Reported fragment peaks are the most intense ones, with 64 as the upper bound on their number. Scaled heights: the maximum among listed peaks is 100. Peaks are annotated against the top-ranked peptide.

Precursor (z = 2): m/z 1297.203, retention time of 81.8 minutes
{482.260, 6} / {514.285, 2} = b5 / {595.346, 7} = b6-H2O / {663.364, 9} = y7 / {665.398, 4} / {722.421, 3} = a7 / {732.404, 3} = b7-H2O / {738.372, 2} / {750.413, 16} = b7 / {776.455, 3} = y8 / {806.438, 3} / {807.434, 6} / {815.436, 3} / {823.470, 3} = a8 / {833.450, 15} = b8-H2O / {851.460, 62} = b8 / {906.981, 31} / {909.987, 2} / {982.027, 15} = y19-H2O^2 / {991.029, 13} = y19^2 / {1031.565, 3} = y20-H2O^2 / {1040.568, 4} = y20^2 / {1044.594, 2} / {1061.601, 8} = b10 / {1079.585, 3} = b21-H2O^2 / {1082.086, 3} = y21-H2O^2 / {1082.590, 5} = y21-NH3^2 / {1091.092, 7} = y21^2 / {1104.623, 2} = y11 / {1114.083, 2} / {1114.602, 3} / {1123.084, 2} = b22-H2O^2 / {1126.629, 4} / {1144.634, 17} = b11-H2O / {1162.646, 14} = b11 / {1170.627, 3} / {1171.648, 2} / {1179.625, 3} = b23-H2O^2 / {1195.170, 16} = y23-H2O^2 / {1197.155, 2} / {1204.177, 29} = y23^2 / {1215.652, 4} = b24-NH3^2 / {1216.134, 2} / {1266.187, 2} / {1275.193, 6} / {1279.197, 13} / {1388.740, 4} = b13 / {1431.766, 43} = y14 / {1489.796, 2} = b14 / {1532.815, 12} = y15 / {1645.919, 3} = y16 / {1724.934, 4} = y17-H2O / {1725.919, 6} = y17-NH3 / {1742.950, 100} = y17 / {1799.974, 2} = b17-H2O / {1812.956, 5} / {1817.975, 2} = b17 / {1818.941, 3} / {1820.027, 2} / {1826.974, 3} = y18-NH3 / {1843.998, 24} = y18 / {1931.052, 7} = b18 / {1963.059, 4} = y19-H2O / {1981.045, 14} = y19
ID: ADIITVHTPLTPETTNLISSASIAK
Posterior probability: 0.99
Molecular formula: C114H193N29O39
Calculated monoisotopic mass: 2592.4010 Da
Explained intensity: 82%
Bonds covered: 13 of 24
Precursor neutral mass: 2592.391 Da

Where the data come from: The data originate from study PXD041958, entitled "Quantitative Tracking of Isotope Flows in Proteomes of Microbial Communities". Conditions of this sample: organism: acid mine drainage microbial community; material: biofilm; time: time point 0; setting: laboratory bioreactor, 40 °C, aerobic. Cleaved with trypsin. Acquisition details: instrument LTQ Orbitrap Velos, fragmentation CID.